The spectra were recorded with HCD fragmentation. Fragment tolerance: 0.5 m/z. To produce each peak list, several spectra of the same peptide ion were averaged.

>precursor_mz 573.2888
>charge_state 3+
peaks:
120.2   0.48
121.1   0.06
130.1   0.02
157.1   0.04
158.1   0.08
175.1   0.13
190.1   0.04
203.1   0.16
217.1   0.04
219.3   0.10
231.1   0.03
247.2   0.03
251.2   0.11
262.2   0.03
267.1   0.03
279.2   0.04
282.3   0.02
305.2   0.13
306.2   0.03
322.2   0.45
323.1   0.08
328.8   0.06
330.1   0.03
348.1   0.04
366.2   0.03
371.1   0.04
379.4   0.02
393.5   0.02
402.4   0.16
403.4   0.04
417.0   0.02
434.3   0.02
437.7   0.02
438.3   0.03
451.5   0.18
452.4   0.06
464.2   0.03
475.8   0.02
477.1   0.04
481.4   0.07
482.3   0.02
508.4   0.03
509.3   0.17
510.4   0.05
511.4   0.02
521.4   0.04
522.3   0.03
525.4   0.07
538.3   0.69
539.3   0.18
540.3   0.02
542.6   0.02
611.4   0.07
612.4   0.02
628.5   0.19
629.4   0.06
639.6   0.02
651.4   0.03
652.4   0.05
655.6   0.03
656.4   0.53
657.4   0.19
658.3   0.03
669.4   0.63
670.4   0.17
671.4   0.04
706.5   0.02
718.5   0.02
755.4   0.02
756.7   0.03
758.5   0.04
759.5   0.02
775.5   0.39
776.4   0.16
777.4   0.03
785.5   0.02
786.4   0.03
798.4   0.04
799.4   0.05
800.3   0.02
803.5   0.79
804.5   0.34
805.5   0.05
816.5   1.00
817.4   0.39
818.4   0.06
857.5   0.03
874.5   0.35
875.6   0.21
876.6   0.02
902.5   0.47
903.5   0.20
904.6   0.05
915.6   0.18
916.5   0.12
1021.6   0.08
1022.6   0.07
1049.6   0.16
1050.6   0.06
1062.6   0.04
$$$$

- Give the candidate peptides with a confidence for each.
  RPPSAFFVFMSEFR
Match confidence: 99%
Lower-ranked matches: none close

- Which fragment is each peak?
  imm. F (120.2), y1-NH3 (158.1), y1 (175.1), y2-NH3 (305.2), y2 (322.2), b7++ (402.4), y3-NH3 (434.3), b4 (438.3), b5 (509.3), b5 isotope (510.4), b9++ (525.4), y4 (538.3), y4 isotope (539.3), a6 (628.5), y5-H2O (651.4), b6 (656.4), b6 isotope (657.4), y5 (669.4), y5 isotope (670.4), b7-H2O (785.5), y6-H2O (798.4), b7 (803.5), b7 isotope (804.5), y6 (816.5), y6 isotope (817.4), b8 (902.5), b8 isotope (903.5), y7 (915.6), y7 isotope (916.5), b9 (1049.6), b9 isotope (1050.6), y8 (1062.6)

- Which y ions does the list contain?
  y1, y2, y4, y5, y6, y7 and y8.

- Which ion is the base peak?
  You are looking at y6 at m/z 816.5, which corresponds to the last 6 residues (FMSEFR), charge 1+.